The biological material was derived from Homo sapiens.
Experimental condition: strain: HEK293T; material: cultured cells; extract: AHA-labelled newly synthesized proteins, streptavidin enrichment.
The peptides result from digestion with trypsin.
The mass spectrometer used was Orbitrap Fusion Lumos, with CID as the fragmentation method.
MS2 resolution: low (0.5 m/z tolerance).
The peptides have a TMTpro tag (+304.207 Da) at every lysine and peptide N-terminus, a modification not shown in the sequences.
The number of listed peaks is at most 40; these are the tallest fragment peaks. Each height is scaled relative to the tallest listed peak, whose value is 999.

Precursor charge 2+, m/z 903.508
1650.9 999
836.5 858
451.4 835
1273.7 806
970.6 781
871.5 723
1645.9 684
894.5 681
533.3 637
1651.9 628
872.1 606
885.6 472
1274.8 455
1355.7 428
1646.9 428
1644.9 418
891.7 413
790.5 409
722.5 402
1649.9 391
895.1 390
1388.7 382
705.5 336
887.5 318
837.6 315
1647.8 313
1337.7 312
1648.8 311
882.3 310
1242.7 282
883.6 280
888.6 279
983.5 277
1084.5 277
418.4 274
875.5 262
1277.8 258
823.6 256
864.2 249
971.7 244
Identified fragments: [(451.4, "y1 +K"), (722.5, "y4 +GTI"), (823.6, "y5 +T"), (970.6, "y6 +F"), (1273.7, "y9 +STD"), (1388.7, "y10 +D"), (418.4, "b1 +L"), (533.3, "b2 +D"), (836.5, "b5 +STD"), (983.5, "b6 +F"), (1084.5, "b7 +T"), (1242.7, "b9 +GT"), (1355.7, "b10 +I"), (705.5, "y4-NH3"), (1337.7, "b10-H2O"), (894.5, "prec-H2O++"), (837.6, "b5 13C"), (971.7, "y6 13C"), (1274.8, "y9 13C")]
Shortlist:
1) LDSTDFTGTIK (confidence 99%)
Mods: only the fixed ones | Theoretical neutral mass: 1805.0068 Da | Share of listed intensity explained: 49% | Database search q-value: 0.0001 | Source protein: Transferrin receptor protein 1 (TFRC, P02786) | Protein positions: 135-145 | Organism: Homo sapiens | Neutral mass: 1805.001 Da